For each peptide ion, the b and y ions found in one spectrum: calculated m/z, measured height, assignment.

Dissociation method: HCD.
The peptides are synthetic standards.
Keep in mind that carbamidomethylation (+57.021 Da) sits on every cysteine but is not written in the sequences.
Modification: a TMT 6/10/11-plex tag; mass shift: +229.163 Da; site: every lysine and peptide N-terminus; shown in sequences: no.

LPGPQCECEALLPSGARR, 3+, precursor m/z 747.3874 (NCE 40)
175.119	82	y1
322.185	24	y6^2+
331.220	5	y2
343.254	100	b1
378.727	7	y7^2+
440.307	6	b2
459.279	2	y4
470.788	5	y9^2+
497.328	71	b3
535.309	2	y10^2+
546.311	5	y5
615.325	4	y11^2+
643.363	42	y6
722.440	48	b5
756.448	8	y7
869.532	10	y8
872.417	3	y15^2+
882.471	10	b6
900.928	7	y16^2+
940.569	5	y9
949.454	28	y17^2+
1011.513	22	b7
1069.611	5	y10
1171.544	5	b8
1300.586	6	b9
1371.623	6	b10
1484.708	3	b11

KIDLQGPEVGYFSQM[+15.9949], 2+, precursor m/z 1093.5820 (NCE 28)
166.053	24	y1
294.112	37	y2
381.144	65	y3
528.212	43	y4
587.428	21	b1
605.882	4	b7^2+
670.403	49	b8^2+
691.276	12	y5
700.512	17	b2
719.937	78	b9^2+
748.297	33	y6
748.448	67	b10^2+
815.539	77	b3
829.980	100	b11^2+
847.365	14	y7
903.514	88	b12^2+
928.623	25	b4
947.030	44	b13^2+
1011.059	63	b14^2+
1056.682	68	b5
1073.461	14	y9
1113.703	31	b6
1130.482	23	y10
1210.756	2	b7
1258.541	3	y11
1339.799	25	b8
1371.625	5	y12
1438.867	38	b9
1495.888	11	b10
1658.952	14	b11
1806.020	5	b12
1893.052	2	b13

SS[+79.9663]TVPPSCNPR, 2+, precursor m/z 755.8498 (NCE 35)
175.119	10	y1
272.172	17	y2
317.202	20	b1
484.201	5	b2
684.317	17	b4
827.383	100	y7
926.451	11	y8
1027.499	18	y9

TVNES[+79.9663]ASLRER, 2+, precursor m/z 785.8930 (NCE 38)
175.119	100	y1
304.162	26	y2
331.218	94	b1
430.286	48	b2
460.263	9	y3
544.329	42	b3
660.379	8	y5
673.372	87	b4
731.416	18	y6

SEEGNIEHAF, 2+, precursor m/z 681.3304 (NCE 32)
166.086	2	y1
237.123	2	y2
317.202	2	b1
374.182	13	y3
446.245	3	b2
503.225	2	y4
563.272	57	b8^2+
575.287	5	b3
598.791	18	b9^2+
632.309	4	b4
746.352	43	b5
859.436	29	b6
988.478	100	b7
1125.537	1	b8

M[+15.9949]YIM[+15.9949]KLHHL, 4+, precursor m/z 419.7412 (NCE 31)
132.102	19	y1
136.078	1	y3^3+
203.614	2	y3^2+
269.161	94	y2
292.859	2	y5^3+
341.871	4	y6^3+
406.220	22	y3
438.784	66	y5^2+
469.935	6	b7^3+
512.302	73	y6^2+
515.621	5	b8^3+
519.304	14	y4
540.269	100	b2
568.844	26	y7^2+
579.327	13	b5^2+
635.869	10	b6^2+
653.353	29	b3
704.398	8	b7^2+

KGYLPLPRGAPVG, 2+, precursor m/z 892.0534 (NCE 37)
175.108	9	y2
272.160	100	y3
343.198	7	y4
556.320	5	y6
565.871	78	b6^2+
587.428	100	b1
614.397	5	b7^2+
644.450	41	b2
653.373	64	y7
692.447	31	b8^2+
720.958	8	b9^2+
756.477	8	b10^2+
766.457	21	y8
805.003	9	b11^2+
807.513	89	b3
854.537	4	b12^2+
863.510	84	y9
920.597	97	b4
976.594	29	y10
1017.650	11	b5
1130.734	45	b6
1139.657	12	y11
1196.679	49	y12

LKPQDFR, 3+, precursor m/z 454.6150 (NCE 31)
175.119	6	y1
322.187	71	y2
343.254	2	b1
350.760	8	b2^2+
463.315	3	b4^2+
510.295	2	y6^2+
520.829	100	b5^2+
594.363	3	b6^2+
662.326	3	y5

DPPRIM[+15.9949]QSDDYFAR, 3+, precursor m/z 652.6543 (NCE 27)
175.119	11	y1
246.156	1	y2
345.197	100	b1
348.206	3	b4^2+
393.224	1	y3
442.250	1	b2
478.265	1	b6^2+
556.288	24	y4
671.315	9	y5
700.838	25	b10^2+
782.369	5	b11^2+
786.342	2	y6
806.383	59	y13^2+
855.903	4	b12^2+
873.374	2	y7
891.422	4	b13^2+
1001.432	1	y8

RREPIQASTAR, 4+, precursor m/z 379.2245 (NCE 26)
175.119	27	y1
217.622	5	y4^2+
224.477	7	b3^3+
246.156	18	y2
271.690	18	b2^2+
294.522	13	b5^3+
336.211	7	b3^2+
337.208	100	b6^3+
347.204	42	y3
360.887	16	b7^3+
389.898	15	b8^3+
434.236	61	y4
441.280	23	b5^2+
505.273	48	y5
540.827	16	b7^2+
633.331	9	y6

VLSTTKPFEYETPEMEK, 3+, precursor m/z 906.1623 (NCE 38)
329.239	91	b1
376.276	71	y1
431.731	7	y5^2+
442.323	43	b2
482.255	3	y6^2+
505.318	27	y2
529.355	25	b3
544.858	62	b6^2+
593.384	3	b7^2+
630.402	17	b4
636.359	44	y3
666.918	18	b8^2+
731.450	66	b5
765.401	11	y4
812.971	18	b10^2+
862.454	100	y5
877.492	35	b11^2+
928.016	17	b12^2+
963.502	26	y6
993.518	2	y12^2+
1041.064	6	b14^2+
1044.042	2	y13^2+
1088.708	12	b6
1092.544	14	y7
1094.566	2	y14^2+
1138.082	4	y15^2+
1171.105	2	b16^2+
1194.624	8	y16^2+
1255.608	15	y8
1332.829	2	b8
1384.650	6	y9
1461.872	2	b9
1531.719	2	y10
1628.771	17	y11
1753.978	2	b11

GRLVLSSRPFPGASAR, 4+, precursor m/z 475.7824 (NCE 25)
175.119	42	y1
222.150	38	b2^2+
246.156	3	y2
278.692	7	b3^2+
279.653	45	y6^2+
287.192	2	b1
328.226	7	b4^2+
333.188	3	y3
366.903	100	b8^3+
384.768	7	b5^2+
401.714	8	y8^2+
404.225	5	y4
415.895	7	y12^3+
428.284	11	b6^2+
448.277	29	b10^3+
461.247	30	y5
480.628	3	b11^3+
499.635	8	b12^3+
549.851	18	b8^2+
552.325	47	b14^3+
558.299	99	y6
566.797	63	y11^2+
576.004	73	b15^3+
623.339	65	y12^2+
672.873	19	y13^2+
705.368	5	y7
729.415	20	y14^2+
802.421	36	y8
827.983	6	b14^2+

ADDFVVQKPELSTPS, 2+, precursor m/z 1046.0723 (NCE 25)
203.103	4	y2
301.207	3	b1
304.150	2	y3
416.234	12	b2
531.261	25	b3
678.330	4	b4
681.395	19	b8^2+
730.362	15	y7
777.398	10	b5
794.443	20	b10^2+
850.985	23	b11^2+
876.466	8	b6
894.501	25	b12^2+
945.025	100	b13^2+
993.551	1	b14^2+
1004.525	7	b7
1087.620	6	y8
1215.678	4	y9
1314.747	3	y10
1361.783	6	b8
1560.883	2	y12
1675.910	1	y13

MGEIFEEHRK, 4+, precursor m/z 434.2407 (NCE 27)
335.222	9	y3^2+
358.868	14	y6^3+
361.211	4	b1
376.276	2	y1
396.563	3	y7^3+
399.743	11	y4^2+
418.232	10	b2
464.264	47	y5^2+
537.798	100	y6^2+
547.275	51	b3
594.340	11	y7^2+
660.359	13	b4